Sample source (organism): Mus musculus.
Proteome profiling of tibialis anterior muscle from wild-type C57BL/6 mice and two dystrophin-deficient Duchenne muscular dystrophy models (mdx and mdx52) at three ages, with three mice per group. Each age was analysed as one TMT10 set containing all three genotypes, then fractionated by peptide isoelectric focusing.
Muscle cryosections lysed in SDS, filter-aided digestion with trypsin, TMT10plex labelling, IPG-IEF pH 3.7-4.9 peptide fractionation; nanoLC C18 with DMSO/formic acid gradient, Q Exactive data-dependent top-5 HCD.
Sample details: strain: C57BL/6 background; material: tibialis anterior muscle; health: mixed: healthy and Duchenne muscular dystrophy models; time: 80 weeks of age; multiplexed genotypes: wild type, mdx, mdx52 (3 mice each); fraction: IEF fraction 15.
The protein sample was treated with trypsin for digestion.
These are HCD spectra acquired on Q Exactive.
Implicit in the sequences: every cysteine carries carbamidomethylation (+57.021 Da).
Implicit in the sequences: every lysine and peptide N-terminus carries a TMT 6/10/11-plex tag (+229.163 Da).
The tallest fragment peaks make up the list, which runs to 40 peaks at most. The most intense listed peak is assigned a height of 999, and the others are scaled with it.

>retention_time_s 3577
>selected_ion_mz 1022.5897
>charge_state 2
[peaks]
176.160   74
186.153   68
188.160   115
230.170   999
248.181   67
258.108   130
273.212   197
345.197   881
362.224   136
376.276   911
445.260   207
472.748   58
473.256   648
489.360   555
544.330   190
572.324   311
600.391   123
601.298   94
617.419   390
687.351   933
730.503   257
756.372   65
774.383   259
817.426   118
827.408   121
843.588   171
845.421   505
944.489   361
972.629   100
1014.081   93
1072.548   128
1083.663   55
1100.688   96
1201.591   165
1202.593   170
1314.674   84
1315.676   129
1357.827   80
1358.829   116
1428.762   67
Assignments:
  230.17 whole tag
  687.35 b4
  376.28 y1
  345.20 b1
  473.26 b2
  489.36 y2
  845.42 b6
  617.42 y3
  944.49 b7
  572.32 b3
  774.38 b5
  730.50 y4
  445.26 a2
  544.33 a3
  843.59 y5
  1202.59 b9+i
  1201.59 b9
  258.11 int QE
  1315.68 b10+i
  1072.55 b8
  827.41 b6-18
  817.43 a6
  1358.83 y10+i
  972.63 y6
  1100.69 y7
  1014.08 parent-17^2
  1314.67 b10
  1357.83 y10
  756.37 b5-18
  1083.66 y7-17
Best match: DQVDSAVQELLQLK, firm, 99%
Chemical formula: C84[13C]8H156N20[15N]2O29 | Share of listed intensity explained: 90% | Bond coverage: 13 of 13 | Protein match: Bifunctional glutamate/proline--tRNA ligase (Eprs1, Q8CGC7) | Location: 926-939 | Organism: Mus musculus | Order not shown by the fragments: none